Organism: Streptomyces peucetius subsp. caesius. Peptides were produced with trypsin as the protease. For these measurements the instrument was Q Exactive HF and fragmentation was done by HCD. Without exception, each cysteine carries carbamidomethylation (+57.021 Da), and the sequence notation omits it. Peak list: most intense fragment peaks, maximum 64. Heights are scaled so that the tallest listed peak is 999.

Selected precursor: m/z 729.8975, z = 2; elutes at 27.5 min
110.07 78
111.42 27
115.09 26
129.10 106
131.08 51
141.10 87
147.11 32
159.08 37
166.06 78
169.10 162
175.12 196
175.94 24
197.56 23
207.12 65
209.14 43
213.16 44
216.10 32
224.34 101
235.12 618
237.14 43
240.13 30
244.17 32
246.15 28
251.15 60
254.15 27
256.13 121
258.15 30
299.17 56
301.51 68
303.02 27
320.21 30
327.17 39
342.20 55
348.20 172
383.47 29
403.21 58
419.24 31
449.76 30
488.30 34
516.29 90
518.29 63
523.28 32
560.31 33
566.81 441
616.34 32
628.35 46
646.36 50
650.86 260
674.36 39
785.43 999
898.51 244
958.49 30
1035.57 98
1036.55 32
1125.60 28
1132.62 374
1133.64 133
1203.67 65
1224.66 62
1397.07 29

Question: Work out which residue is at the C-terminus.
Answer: Arginine, R.

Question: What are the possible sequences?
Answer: SAPAPHLPQQSVAR 99%

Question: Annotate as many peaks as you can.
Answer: 175.12 -> y1, 246.15 -> y2, 560.31 -> y5, 785.43 -> y7, 898.51 -> y8, 449.76 -> y8++, 1035.57 -> y9, 518.29 -> y9++, 1132.62 -> y10, 566.81 -> y10++, 1203.67 -> y11, 650.86 -> y12++, 159.08 -> b2, 256.13 -> b3, 327.17 -> b4, 674.36 -> b7, 131.08 -> a2, 299.17 -> a4, 141.10 -> internal AP-CO, 169.10 -> internal AP, 207.12 -> internal PH-CO, 216.10 -> internal QS, 235.12 -> internal PH, 240.13 -> internal APA, 251.15 -> internal HL, 258.15 -> internal SVA, 348.20 -> internal PHL, 403.21 -> internal PAPH, 419.24 -> internal APHL, 516.29 -> internal PAPHL, 110.07 -> immonium H

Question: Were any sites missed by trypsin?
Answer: No site was missed.